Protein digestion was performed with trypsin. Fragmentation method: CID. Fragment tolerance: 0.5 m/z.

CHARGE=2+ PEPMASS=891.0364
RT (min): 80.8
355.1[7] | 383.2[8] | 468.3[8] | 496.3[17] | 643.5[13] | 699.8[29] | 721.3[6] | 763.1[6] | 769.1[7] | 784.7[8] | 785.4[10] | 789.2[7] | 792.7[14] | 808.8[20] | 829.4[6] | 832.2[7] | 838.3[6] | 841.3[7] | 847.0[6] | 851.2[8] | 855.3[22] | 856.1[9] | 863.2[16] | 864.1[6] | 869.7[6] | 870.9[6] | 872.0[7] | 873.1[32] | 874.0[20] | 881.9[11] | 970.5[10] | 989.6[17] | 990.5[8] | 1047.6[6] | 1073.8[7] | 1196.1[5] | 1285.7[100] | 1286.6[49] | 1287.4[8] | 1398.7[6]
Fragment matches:
* 989.6 = y9
* 1285.7 = y12
* 643.5 = y12++
* 1398.7 = y13
* 699.8 = y13++
* 785.4 = y15++
* 383.2 = b4
* 496.3 = b5
* 970.5 = b10-H2O
* 468.3 = a5
* 881.9 = p-H2O++
* 990.5 = y9 M+1
* 1286.6 = y12 M+1
Ranking: {"VLGIIPQAPVLFSGTIR": "fairly confident"}
Molecular formula: C84H141N21O21 | Intensity explained: 52% | Backbone bonds with an ion: 4 of 16 | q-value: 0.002 | Residues the ladder does not order: V1-L2, G3-I4, P6-A8, P9-R17